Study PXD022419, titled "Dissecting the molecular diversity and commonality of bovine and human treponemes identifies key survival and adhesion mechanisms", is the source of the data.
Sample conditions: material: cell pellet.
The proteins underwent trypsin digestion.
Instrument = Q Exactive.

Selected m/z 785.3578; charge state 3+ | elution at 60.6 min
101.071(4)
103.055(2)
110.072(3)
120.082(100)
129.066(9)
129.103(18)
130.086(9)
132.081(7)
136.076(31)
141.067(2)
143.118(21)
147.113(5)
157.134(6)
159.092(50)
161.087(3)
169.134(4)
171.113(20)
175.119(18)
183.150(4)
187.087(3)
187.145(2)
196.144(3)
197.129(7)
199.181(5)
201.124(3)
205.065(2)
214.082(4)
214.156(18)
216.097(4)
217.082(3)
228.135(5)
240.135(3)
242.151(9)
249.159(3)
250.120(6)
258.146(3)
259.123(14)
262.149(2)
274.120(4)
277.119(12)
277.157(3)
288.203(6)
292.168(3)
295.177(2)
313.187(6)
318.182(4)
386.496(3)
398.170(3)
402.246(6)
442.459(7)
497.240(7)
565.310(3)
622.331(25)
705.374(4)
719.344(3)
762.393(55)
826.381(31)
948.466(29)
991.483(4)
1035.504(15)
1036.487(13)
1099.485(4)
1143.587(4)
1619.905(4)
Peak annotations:
120.082,immonium F
762.393,y7-CH4SO
159.092,immonium W
136.076,immonium Y
826.381,y7
948.466,y8-CH4SO
622.331,y5
143.118,a2
171.113,b2
175.119,y1
1035.504,y9-CH4SO
277.119,FE internal
129.066,GA internal
288.203,y2
402.246,y3
228.135,NI internal
274.120,SW internal
101.071,GA-CO internal
216.097,SGA internal
318.182,b3
565.310,y4
217.082,ES internal
205.065,GM(ox) internal
Proposed sequence: AVFESGAGSSGSFASWGM(ox)GYNIR, highly likely, 90%
Modified residues: oxidation on M18; Molecular formula: C103H148N28O34S; Calculated monoisotopic mass: 2353.0433 Da; Error: +3.5 ppm; Matched intensity: 68%; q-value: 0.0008; Precursor neutral mass: 2353.052 Da